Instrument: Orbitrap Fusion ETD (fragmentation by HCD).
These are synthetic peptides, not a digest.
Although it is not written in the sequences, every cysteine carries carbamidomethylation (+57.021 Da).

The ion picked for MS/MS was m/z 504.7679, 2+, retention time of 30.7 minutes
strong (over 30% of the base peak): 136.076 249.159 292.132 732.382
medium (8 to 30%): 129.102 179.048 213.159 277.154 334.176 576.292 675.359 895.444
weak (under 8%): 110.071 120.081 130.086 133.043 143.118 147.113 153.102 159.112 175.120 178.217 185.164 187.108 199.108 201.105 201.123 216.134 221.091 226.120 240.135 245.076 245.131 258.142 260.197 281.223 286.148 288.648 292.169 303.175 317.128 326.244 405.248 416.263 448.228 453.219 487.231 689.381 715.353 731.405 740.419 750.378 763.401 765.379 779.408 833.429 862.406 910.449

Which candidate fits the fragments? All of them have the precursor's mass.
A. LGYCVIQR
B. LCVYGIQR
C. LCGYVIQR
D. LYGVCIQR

D.

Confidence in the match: very high, 99%
Identified fragments: 732.382: y6, 249.159: a2, 136.076: Y immonium, 576.292: y4, 895.444: y7, 277.154: b2, 334.176: b3, 675.359: y5, 448.228: y7++, 175.120: y1, 416.263: y3, 221.091: int YG, 303.175: y2, 288.648: y4++, 286.148: y2-NH3, 715.353: y6-NH3, 317.128: int GVC, 133.043: C(cam) immonium